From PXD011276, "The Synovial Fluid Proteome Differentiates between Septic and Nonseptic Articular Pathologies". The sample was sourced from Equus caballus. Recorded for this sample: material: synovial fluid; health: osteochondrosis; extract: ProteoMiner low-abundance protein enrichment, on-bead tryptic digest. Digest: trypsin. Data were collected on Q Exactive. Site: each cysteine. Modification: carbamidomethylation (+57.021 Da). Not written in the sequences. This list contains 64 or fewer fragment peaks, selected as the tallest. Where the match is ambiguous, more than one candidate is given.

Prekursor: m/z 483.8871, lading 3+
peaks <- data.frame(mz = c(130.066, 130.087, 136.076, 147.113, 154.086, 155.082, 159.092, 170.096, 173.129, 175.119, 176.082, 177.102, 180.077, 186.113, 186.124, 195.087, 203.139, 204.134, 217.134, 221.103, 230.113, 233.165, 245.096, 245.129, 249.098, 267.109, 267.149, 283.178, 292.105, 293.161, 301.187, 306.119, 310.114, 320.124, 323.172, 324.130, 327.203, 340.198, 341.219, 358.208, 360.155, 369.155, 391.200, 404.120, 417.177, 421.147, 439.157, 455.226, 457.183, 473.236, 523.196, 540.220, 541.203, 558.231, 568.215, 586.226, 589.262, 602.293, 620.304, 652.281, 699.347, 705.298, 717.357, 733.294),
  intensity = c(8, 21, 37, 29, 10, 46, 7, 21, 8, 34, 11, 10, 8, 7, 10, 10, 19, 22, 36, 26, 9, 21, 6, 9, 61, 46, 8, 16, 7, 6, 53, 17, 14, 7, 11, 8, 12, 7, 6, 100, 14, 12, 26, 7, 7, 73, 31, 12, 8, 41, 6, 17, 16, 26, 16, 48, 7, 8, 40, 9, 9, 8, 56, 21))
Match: EHGDFFPFDGPGK - 0.99
Monoisotopic mass: 1448.6361 Da | Explained intensity: 70% | Bonds covered: 11 of 12 | Protein match: Stromelysin-1 (MMP3, Q28397) | Residues: 167-179 | Taxon: Equus caballus | Neutral mass: 1448.639 Da
Identified fragments: 358.208 y4 | 421.147 b4-18 | 249.098 b2-18 | 717.357 y7 | 301.187 y3 | 586.226 b5 | 267.109 b2 | 155.082 internal GP | 473.236 y5 | 620.304 y6 | 217.134 internal FP-28 | 439.157 b4 | 147.113 y1 | 558.231 a5 | 204.134 y2 | 733.294 b6 | 130.087 y1-17 | 306.119 b3-18 | 283.178 y3-18 | 568.215 b5-18 | 310.114 internal HGD | 360.155 internal PFD | 455.226 y5-18 | 186.124 y2-18 | 195.087 internal HG | 245.129 internal FP | 699.347 y7-18 | 602.293 y6-18 | 457.183 internal HGDF | 705.298 a6 | 324.130 b3 | 417.177 internal PFDG | 320.124 internal GDF | 340.198 y4-18